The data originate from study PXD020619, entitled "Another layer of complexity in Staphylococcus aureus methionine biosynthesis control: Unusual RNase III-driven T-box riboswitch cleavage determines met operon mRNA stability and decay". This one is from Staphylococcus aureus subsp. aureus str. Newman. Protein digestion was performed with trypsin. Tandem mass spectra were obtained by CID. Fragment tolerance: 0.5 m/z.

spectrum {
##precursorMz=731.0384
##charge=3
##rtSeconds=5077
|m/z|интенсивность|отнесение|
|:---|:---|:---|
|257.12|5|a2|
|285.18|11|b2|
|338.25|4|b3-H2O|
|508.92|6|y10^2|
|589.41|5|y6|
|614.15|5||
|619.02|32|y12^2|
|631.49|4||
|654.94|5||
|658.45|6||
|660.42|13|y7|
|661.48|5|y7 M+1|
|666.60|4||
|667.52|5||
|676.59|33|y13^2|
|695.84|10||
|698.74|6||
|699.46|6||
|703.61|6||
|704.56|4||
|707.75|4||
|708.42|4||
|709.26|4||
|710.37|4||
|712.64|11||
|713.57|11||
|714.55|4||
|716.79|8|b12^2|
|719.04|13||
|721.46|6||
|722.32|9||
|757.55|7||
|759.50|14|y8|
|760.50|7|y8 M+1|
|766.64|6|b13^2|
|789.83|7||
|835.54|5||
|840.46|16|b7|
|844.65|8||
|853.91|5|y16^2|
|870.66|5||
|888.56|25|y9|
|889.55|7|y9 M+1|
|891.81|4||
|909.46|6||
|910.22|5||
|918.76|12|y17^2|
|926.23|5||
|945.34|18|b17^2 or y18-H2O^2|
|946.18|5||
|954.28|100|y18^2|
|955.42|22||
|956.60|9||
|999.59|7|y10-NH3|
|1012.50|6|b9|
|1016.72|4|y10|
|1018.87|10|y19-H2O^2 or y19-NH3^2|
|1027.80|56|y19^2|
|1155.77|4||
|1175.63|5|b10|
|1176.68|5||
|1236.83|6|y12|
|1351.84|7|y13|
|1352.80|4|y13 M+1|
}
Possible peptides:
- HFAEELLN[Deamidated]GYKEVATNAGVK [confident, 99%]
Mods: deamidation on N8
Molecular formula: C98H151N25O32
Mass error: -1.1 ppm
Matched intensity: 66%
Cleavages seen: 12 of 19
Taxon: Staphylococcus aureus
Neutral mass: 2190.093 Da
Order taken from the database: E5-L7, T15-K20